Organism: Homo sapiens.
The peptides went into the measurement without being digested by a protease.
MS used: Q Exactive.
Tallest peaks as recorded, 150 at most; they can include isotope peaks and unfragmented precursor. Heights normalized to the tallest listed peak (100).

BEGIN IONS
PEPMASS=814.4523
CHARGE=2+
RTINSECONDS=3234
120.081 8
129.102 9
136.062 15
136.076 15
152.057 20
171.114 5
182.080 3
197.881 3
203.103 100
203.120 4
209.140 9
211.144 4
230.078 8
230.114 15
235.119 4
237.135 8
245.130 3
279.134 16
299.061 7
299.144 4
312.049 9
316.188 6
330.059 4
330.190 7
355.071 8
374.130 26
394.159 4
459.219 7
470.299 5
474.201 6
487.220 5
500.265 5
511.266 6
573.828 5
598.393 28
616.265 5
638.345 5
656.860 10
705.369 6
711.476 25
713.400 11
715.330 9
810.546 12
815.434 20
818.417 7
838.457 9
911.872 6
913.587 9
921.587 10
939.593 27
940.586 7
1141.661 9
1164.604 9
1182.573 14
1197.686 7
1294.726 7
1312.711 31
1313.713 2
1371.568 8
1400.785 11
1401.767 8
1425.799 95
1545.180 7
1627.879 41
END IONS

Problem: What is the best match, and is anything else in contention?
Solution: GSNDIEVLKKIDIPS
Confidence in the match: almost certain

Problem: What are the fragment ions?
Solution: y2 203.103, internal IP 211.144, internal ND 230.078, y3 316.188, b4 374.130, a5 459.219, internal EVLK 470.299, b5 487.220, b6 616.265, b12++ 656.860, b13++ 713.400, b7 715.330, y8 913.587, b11 1197.686, b12 1312.711, b12 isotope 1313.713, b13 1425.799

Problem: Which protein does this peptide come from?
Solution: E3 ubiquitin-protein ligase RNF13 (RNF13, O43567), residues 133 to 147.